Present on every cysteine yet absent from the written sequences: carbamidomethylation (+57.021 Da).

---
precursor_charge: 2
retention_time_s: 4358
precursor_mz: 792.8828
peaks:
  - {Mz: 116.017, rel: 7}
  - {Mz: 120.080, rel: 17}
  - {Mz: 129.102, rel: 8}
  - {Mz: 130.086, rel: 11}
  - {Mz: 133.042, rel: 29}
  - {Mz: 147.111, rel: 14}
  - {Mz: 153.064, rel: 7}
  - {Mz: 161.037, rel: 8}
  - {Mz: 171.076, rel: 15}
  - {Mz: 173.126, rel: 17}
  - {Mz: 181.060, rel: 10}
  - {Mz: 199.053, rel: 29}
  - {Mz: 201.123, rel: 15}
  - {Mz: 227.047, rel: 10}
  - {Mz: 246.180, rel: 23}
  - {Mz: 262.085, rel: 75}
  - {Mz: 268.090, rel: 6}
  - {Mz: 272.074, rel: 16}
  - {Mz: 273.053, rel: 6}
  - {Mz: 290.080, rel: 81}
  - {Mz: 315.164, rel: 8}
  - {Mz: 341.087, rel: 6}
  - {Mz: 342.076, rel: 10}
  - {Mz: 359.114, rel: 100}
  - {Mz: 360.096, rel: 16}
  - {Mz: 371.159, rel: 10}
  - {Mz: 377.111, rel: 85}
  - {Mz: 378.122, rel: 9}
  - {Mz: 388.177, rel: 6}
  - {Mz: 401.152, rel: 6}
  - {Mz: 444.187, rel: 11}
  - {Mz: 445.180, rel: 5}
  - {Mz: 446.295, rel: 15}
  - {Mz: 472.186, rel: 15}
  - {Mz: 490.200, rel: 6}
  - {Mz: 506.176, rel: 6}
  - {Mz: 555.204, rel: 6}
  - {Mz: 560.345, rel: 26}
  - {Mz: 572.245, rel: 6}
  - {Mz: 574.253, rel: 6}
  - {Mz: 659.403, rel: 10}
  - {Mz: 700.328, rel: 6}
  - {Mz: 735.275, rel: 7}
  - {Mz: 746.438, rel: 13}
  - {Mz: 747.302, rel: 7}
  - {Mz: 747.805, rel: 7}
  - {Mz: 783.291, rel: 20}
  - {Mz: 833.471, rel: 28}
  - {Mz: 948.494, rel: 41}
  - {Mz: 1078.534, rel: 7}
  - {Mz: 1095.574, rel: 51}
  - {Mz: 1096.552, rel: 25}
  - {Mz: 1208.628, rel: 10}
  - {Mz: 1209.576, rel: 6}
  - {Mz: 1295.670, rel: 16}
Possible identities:
  CESLFDSSVNSIVK [0.99]
Modifications: only the fixed ones
Precursor error: +0.6 ppm
Share of listed intensity explained: 63%
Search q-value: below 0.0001
Measured neutral mass: 1583.751 Da
Order taken from the database: C1-E2, S11-I12
Fragment matches: 377.111 is b3, 290.080 is b2, 262.085 is a2, 1095.574 is y10, 948.494 is y9, 133.042 is a1, 833.471 is y8, 560.345 is y5, 246.180 is y2, 120.080 is imm. F, 173.126 is int(SL-CO), 272.074 is b2-H2O, 1295.670 is y12, 446.295 is y4, 472.186 is b4-H2O, 201.123 is int(SL), 147.111 is y1, 746.438 is y7, 130.086 is y1-NH3, 1208.628 is y11, 659.403 is y6, 129.102 is y1-H2O, 315.164 is int(NSI), 1078.534 is y10-NH3, 490.200 is b4

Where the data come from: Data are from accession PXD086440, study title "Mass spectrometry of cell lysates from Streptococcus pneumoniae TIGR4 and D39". The study covers Streptococcus pneumoniae TIGR4 and Streptococcus pneumoniae D39. Sample details: strain: TIGR4; genotype: wild type; material: cell lysate; extract: size-exclusion fractions 4-5, >10 kDa, SDS-PAGE band. Proteolysis: trypsin. The data come from Q Exactive HF.